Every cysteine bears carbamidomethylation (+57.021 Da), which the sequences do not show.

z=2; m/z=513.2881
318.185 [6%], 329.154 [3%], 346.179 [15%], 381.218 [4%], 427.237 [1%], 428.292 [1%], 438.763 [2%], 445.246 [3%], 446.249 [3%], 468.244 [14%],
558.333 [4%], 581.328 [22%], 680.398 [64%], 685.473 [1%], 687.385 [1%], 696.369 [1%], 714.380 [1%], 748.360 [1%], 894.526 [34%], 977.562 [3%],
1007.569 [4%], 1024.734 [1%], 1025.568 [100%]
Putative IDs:
* MK[hydroxyisobutyryl]VISSFK (fairly confident)
Mods: hydroxyisobutyrylation on K2
Chemical formula: C47H80N10O13S
Monoisotopic mass: 1024.5627 Da
Precursor mass error: -1.0 ppm
Cleavages seen: 5 of 7
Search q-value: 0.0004
Peak identities: 381.22 [y3 +SFK], 468.24 [y4 +S], 581.33 [y5 +I], 680.40 [y6 +V], 894.53 [y7 +K[hydroxyisobutyryl]], 346.18 [b2 +MK[hydroxyisobutyryl]], 445.25 [b3 +V], 558.33 [b4 +I], 438.76 [y7-H2O 2+], 329.15 [b2-NH3], 427.24 [b3-H2O], 714.38 [b6-H2O], 318.19 [a2], 1025.57 [parent]

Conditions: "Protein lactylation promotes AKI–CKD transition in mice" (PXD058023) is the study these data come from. Sample organism: Mus musculus. Digest: trypsin. Spectrometer: timsTOF Pro. Fragment m/z values are singly charged equivalents where a charge could be assigned, and as recorded otherwise.